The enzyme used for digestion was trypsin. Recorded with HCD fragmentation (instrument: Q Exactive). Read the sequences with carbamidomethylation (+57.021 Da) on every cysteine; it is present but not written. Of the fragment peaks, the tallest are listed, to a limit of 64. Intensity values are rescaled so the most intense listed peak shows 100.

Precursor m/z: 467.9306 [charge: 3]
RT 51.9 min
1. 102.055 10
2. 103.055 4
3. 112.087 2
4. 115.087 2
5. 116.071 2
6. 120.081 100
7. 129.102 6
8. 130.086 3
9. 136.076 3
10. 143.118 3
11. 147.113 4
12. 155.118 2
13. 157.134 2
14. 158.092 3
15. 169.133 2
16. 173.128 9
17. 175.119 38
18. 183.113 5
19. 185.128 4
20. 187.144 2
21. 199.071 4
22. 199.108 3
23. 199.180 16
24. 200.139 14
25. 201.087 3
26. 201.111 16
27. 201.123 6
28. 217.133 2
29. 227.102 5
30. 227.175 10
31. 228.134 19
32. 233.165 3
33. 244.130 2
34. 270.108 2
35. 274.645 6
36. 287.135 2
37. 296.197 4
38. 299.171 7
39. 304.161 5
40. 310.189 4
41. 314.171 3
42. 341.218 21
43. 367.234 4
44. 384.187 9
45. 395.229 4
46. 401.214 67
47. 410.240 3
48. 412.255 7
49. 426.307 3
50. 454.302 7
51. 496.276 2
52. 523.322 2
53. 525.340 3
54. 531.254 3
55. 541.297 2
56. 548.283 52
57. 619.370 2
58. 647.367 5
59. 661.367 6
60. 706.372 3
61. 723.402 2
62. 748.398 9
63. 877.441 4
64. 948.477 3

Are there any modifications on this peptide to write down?
None to report.

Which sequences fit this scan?
ILNLAESLFPER (confident)

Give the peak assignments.
102.055: imm(E)
112.087: imm(R-NH3)
120.081: imm(F)
157.134: internal-LA-CO
158.092: y1-NH3
173.128: internal-SL-CO
175.119: y1
183.113: internal-SL-H2O
185.128: internal-LA
199.108: internal-PE-CO
199.180: a2
200.139: internal-LN-CO
201.087: internal-AE
201.111: y3^2+
201.123: internal-SL
227.102: internal-PE
227.175: b2
228.134: internal-LN
274.645: y4^2+
287.135: y2-NH3
299.171: internal-NLA
304.161: y2
314.171: internal-LAE
341.218: b3
384.187: y3-NH3
401.214: y3
412.255: internal-LNLA
426.307: a4
454.302: b4
525.340: b5
531.254: y4-NH3
548.283: y4
661.367: y5
723.402: b7-H2O
748.398: y6
877.441: y7
948.477: y8

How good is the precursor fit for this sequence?
Calc. m/z 467.9294, error +2.6 ppm.